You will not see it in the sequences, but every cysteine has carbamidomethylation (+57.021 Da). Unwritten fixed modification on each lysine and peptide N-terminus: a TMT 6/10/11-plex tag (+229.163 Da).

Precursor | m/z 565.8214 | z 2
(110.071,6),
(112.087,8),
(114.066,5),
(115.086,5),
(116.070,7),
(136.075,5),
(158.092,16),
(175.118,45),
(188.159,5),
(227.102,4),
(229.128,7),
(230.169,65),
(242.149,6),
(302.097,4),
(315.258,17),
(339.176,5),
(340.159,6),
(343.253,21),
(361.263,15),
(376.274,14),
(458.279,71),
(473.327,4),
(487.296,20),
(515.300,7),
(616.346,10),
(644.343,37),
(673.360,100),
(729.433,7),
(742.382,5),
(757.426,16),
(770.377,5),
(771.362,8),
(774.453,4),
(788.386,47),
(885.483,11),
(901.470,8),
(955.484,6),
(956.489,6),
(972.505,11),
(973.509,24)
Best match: LN[Deamidated]GELQAR [0.99]
Formula: C45[13C]4H84N13[15N]O16; Calculated monoisotopic mass: 1129.6294 Da; Error: -1.0 ppm; Protein match: Uncharacterized protein (CHLRE_11g467580v5, A0A2K3D7D0); Protein positions: 2435-2442; Neutral mass: 1129.628 Da
Assignments: 673.36 -> y6, 458.28 -> b2, 230.17 -> tag ion, 788.39 -> y7, 175.12 -> y1, 644.34 -> b4, 343.25 -> b1, 487.30 -> y4, 315.26 -> a1, 158.09 -> y1-NH3, 757.43 -> b5, 885.48 -> b6, 616.35 -> a4, 112.09 -> immonium R-NH3, 771.36 -> y7-NH3, 729.43 -> a5, 229.13 -> y2-NH3, 515.30 -> b3, 242.15 -> int(LQ), 770.38 -> y7-H2O, 302.10 -> int(N[Deamidated]GE)

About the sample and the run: The biological source of the sample is Chlamydomonas reinhardtii. Flagella proteins separated by SDS-PAGE, in-gel trypsin digestion, TMT 6-plex labelling, high-pH reversed-phase fractionation (8 fractions) or Fe-NTA phosphopeptide enrichment; nanoLC C18 on Q Exactive Plus or Orbitrap Fusion. Sample details: method: TMT 6-plex, Q Exactive Plus. The protease here was trypsin. How were the ions fragmented? By HCD.